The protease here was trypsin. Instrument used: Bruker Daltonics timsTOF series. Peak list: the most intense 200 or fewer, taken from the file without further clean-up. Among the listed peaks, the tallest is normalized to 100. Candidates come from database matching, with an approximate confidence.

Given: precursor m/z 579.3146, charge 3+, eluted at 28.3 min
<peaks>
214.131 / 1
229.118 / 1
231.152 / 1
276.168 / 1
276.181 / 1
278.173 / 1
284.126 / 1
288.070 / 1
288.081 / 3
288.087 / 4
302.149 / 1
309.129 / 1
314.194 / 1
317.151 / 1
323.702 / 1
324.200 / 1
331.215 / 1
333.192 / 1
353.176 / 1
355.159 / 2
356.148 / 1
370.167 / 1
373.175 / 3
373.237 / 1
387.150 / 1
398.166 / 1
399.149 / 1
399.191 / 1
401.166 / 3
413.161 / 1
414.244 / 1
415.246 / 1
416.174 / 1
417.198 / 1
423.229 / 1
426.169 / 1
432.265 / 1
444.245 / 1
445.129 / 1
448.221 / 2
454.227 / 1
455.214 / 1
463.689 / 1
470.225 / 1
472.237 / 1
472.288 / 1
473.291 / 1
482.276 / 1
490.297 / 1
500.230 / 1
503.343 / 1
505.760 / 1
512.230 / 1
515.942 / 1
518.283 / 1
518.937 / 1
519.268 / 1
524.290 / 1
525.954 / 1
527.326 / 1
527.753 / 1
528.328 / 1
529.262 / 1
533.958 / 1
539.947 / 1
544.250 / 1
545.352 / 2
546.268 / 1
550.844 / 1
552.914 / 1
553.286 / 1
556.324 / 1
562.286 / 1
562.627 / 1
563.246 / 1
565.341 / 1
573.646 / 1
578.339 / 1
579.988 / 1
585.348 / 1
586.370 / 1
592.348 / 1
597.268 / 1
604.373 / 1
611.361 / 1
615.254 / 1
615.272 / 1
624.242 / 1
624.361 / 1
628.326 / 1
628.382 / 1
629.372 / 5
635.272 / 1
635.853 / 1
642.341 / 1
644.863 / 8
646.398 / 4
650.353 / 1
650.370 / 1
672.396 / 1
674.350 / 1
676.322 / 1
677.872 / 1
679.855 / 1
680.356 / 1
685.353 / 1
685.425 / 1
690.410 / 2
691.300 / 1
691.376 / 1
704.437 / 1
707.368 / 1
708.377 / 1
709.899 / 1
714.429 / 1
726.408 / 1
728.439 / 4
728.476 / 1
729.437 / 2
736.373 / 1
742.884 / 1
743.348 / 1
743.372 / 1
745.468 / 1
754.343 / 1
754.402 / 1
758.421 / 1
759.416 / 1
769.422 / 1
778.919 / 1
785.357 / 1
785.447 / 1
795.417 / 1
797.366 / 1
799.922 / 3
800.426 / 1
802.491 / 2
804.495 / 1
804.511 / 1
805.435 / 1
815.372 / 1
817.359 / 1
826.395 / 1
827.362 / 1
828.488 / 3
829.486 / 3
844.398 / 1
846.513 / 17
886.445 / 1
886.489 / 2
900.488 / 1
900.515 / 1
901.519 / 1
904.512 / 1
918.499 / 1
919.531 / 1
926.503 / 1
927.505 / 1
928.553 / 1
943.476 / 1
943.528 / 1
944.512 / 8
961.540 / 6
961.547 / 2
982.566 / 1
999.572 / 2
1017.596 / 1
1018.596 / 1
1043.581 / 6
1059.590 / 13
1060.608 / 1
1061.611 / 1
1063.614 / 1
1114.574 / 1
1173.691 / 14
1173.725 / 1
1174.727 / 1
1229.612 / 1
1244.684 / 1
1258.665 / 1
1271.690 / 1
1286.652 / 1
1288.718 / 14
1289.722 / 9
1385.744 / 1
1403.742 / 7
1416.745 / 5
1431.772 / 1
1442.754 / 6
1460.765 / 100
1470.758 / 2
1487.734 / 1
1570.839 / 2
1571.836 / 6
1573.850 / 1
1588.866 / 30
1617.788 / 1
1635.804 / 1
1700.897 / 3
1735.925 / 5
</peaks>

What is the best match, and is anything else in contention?
FKGDDIVDTVTLTRR 0.99

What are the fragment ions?
internal DI at 229.118, b2 at 276.168, internal GDD at 288.081, y2-NH3 at 314.194, y5 2+ at 323.702, y5 2+ isotope at 324.200, b3 at 333.192, y6 2+ at 373.237, internal GDDI at 401.166, internal KGDD at 416.174, internal DTVT at 417.198, y3 at 432.265, b4 at 448.221, internal TLTR at 472.288, y4 at 545.352, b5 at 563.246, y5-H2O at 628.382, y5-NH3 at 629.372, y11-H2O 2+ at 635.853, y11 2+ at 644.863, y5 at 646.398, b6 at 676.322, y6-NH3 at 728.439, y6-NH3 isotope at 729.437, y6 at 745.468, y7 at 846.513, y8-H2O at 943.528, y8-NH3 at 944.512, y8 at 961.540, y9-NH3 at 1043.581, y9 at 1060.608, y9 isotope at 1061.611, y10 at 1173.691, y11-NH3 at 1271.690, b12-H2O at 1286.652, y11 at 1288.718, y11 isotope at 1289.722, y12-H2O at 1385.744, y12 at 1403.742, y13-H2O at 1442.754, y13 at 1460.765, y14-H2O at 1570.839, y14-NH3 at 1571.836, y14 at 1588.866, precursor at 1735.925

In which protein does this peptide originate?
Elongation factor P-like protein (yeiP, P0A6P0, Escherichia coli), residues 56 to 70.

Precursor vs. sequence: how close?
The calculated value is m/z 579.3161, and the resulting error is -2.6 ppm.

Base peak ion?
The signal at m/z 1460.765 corresponds to y13, namely the last 13 residues (GDDIVDTVTLTRR), charge 1+.

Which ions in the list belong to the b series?
b2, b3, b4, b5 and b6.